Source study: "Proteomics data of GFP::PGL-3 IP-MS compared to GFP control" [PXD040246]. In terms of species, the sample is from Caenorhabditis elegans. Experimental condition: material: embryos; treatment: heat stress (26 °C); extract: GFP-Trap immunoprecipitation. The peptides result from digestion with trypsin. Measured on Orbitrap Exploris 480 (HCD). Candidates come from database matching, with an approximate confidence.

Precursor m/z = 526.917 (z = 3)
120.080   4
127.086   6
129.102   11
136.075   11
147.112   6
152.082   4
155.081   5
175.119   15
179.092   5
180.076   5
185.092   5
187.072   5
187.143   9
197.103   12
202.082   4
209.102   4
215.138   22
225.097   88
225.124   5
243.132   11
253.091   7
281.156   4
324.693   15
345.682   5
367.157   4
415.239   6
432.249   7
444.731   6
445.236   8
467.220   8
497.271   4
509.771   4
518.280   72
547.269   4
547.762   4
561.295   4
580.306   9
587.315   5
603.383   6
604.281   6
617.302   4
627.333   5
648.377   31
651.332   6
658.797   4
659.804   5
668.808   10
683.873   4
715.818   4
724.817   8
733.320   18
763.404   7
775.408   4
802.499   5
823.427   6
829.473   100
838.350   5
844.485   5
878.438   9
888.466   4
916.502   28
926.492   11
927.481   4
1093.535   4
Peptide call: IEENSQDDPFTRK, probability 99%
Modified residues: none; Molecular formula: C66H103N19O26; Explained intensity: 24%; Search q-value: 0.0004; Species: Caenorhabditis elegans; Order not shown by the fragments: S5-Q6, P9-R12
Peak identities:
* 147.112 = y1
* 648.377 = y5
* 324.693 = y5++
* 763.404 = y6
* 878.438 = y7
* 1093.535 = y9
* 547.269 = y9++
* 604.281 = y10++
* 668.808 = y11++
* 733.320 = y12++
* 243.132 = b2
* 129.102 = y1-H2O
* 659.804 = y11-H2O++
* 724.817 = y12-NH3++
* 225.124 = b2-H2O
* 215.138 = a2
* 120.080 = F immonium